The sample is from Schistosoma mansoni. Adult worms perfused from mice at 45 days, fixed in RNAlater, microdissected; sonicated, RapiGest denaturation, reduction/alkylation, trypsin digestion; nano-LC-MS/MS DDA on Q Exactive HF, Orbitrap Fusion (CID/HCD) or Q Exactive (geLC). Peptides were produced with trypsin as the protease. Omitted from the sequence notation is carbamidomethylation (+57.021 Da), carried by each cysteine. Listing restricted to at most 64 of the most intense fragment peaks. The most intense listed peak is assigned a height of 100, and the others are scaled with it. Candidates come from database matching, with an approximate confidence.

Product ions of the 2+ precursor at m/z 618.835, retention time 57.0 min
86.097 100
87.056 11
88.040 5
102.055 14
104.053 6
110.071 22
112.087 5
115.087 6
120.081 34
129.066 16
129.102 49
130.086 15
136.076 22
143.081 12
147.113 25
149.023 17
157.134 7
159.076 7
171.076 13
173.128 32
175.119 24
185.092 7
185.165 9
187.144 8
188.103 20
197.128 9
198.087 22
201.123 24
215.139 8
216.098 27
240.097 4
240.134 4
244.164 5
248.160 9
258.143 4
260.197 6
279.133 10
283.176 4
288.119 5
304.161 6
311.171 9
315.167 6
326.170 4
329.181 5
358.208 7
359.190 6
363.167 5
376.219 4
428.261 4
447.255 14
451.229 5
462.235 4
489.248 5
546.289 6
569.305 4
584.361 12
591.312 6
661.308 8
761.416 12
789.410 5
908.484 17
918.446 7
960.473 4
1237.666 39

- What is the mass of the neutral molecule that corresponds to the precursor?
  Taking the proton mass 1.00728 off the m/z and then multiplying by 2 gives 1235.655 Da.

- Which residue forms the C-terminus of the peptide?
  Lysine (K).

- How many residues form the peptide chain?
  Number of residues: 11.

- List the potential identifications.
  NTIFTNVAQTK, 99%

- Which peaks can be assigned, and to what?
  147.113 [y(1)], 248.160 [y(2)], 376.219 [y(3)], 447.255 [y(4)], 761.416 [y(7)], 908.484 [y(8)], 216.098 [b(2)], 329.181 [b(3)], 129.102 [y(1)-H2O], 130.086 [y(1)-NH3], 358.208 [y(3)-H2O], 359.190 [y(3)-NH3], 198.087 [b(2)-H2O], 311.171 [b(3)-H2O], 87.056 [a(1)], 188.103 [a(2)], 187.144 [TI-CO internal], 197.128 [TI-H2O internal], 215.139 [TI internal], 315.167 [TNV internal], 363.167 [FTN internal], 462.235 [FTNV internal], 86.097 [Imm-L/I], 120.081 [Imm-F]

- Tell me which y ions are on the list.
  y1, y2, y3, y4, y7 and y8.